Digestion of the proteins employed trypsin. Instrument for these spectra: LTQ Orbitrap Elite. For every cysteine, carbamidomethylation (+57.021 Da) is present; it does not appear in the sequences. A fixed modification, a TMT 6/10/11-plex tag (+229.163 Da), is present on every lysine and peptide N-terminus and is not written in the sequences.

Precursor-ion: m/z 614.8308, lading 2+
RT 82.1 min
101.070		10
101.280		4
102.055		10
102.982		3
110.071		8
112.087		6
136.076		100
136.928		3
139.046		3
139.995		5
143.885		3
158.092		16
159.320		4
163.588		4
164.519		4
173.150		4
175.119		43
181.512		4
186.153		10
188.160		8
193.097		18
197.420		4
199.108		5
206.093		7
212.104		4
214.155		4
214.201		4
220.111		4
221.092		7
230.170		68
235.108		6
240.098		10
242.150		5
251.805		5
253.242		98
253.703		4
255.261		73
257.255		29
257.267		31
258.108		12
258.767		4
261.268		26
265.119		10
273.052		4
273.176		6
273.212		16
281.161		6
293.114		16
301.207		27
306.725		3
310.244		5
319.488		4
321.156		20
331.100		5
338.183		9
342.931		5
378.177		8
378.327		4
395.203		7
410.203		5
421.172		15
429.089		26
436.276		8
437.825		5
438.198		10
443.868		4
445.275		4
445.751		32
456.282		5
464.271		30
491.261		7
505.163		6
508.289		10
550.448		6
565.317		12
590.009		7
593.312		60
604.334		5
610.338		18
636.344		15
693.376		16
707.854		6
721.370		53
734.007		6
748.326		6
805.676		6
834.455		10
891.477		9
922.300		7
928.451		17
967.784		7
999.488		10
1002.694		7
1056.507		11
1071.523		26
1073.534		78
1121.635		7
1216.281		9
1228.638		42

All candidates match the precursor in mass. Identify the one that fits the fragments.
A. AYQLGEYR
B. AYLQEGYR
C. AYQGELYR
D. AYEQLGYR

D.

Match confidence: almost certain, 99%
Fragment assignments: y1 175.12 | y2 338.18 | y3 395.20 | y4 508.29 | y5 636.34 | y7 928.45 | b1 301.21 | b2 464.27 | b3 593.31 | b4 721.37 | b5 834.46 | b6 891.48 | y1-NH3 158.09 | y2-NH3 321.16 | y3-NH3 378.18 | y4-NH3 491.26 | a1 273.21 | a2 436.28 | a3 565.32 | a4 693.38 | int(YEQ) 421.17 | imm Q 101.07 | imm E 102.06 | imm R-NH3 112.09 | imm Y 136.08 | tag ion 230.17